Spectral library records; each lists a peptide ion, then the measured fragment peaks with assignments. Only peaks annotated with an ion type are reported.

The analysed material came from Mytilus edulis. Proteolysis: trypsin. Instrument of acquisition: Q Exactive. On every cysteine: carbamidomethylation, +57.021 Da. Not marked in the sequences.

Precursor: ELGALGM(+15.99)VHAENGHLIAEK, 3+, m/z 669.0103
147.112 ... 23 y1 / 171.112 ... 7 int. LG / 205.063 ... 7 int. GM(+15.99) / 215.138 ... 100 a2 / 225.122 ... 54 b2-18 / 242.149 ... 8 int. LGA / 243.133 ... 11 b2 / 258.144 ... 18 y2-18 /
276.155 ... 12 y2 / 282.144 ... 27 b3-18 / 300.155 ... 4 b3 / 318.146 ... 7 int. LGM(+15.99) / 347.192 ... 47 y3 / 353.181 ... 29 b4-18 / 371.190 ... 7 b4 / 460.274 ... 31 y4 /
573.360 ... 18 y5 / 609.813 ... 41 y11^2 / 659.343 ... 7 y12^2 / 710.425 ... 5 y6 / 729.375 ... 29 y14-64^2 / 761.375 ... 35 y14^2 / 767.435 ... 7 y7 / 785.917 ... 22 y15-64^2 /
817.919 ... 19 y15^2 / 818.419 ... 25 y15^2 iso1 / 849.951 ... 22 y17-64^2 / 881.472 ... 8 y8 / 881.945 ... 29 y17^2 / 1010.522 ... 24 y9 / 1081.560 ... 42 y10 / 1218.619 ... 31 y11 /
1317.689 ... 13 y12
Probability: 99%